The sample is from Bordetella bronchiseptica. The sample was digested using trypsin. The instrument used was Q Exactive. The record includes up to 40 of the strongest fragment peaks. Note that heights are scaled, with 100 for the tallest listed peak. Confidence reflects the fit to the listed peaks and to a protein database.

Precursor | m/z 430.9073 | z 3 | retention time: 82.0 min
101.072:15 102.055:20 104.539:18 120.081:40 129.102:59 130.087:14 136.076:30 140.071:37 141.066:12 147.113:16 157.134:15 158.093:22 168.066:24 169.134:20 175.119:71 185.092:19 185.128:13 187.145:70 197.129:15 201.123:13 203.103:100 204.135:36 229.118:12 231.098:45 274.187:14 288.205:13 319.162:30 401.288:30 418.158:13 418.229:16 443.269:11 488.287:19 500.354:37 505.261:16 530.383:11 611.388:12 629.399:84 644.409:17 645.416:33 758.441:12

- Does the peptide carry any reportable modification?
  No, none.

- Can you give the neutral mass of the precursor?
  The neutral mass is 1289.700 Da, from (m/z − 1.00728) × 3.

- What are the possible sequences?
  KYPVLNASVDGK
Probability: 99%
Other possibilities: none

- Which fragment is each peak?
  129.102 → y1-H2O
130.087 → y1-NH3
136.076 → Imm-Y
147.113 → y1
204.135 → y2
319.162 → y3
418.229 → y4
488.287 → b4
505.261 → y5
Probably co-isolated: TEEVLLR, charge 2, m/z 430.25; its peaks: y1 175.119, b2 231.098, y2 288.205, y3 401.288, y4 500.354, y5 629.399, y6 758.441